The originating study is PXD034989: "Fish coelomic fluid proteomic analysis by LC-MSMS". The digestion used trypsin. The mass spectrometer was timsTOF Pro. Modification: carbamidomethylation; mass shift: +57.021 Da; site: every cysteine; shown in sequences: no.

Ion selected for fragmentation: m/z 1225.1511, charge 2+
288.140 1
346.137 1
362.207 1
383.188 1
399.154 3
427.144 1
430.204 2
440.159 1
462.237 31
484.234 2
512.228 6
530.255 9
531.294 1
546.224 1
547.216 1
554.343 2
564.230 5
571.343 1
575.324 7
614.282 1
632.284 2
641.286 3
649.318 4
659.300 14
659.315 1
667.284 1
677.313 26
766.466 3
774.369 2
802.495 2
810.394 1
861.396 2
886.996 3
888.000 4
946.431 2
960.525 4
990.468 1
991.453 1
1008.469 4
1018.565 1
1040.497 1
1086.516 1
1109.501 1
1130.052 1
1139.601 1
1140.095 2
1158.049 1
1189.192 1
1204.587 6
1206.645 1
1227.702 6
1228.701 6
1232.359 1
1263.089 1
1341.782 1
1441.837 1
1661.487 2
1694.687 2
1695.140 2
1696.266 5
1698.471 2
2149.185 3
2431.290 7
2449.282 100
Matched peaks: 362.207 internal-FTI, 462.237 y4+, 512.228 b5-H2O+, 530.255 b5+, 575.324 y5+, 649.318 a6+, 659.300 b6-H2O+, 677.313 b6+, 774.369 b7+, 861.396 b8+, 886.996 y16++, 960.525 y17++, 990.468 b9-H2O+, 1008.469 b9+, 1109.501 b10+, 1204.587 b11-H2O+, 1227.702 y11+, 1228.701 y11+ M+1, 1441.837 y13+, 2449.282 parent+
Peptide call: TAELDFPSFTIPLTDLIIPSMK
How sure: fairly confident, 90%
Alternatives: none
Chemical formula: C114H181N23O34S | Calculated monoisotopic mass: 2448.2862 Da | Precursor mass error: +0.6 ppm | Matched intensity: 74% | Neutral mass: 2448.288 Da | Order not shown by the fragments: T1-D5, P12-I17, P19-K22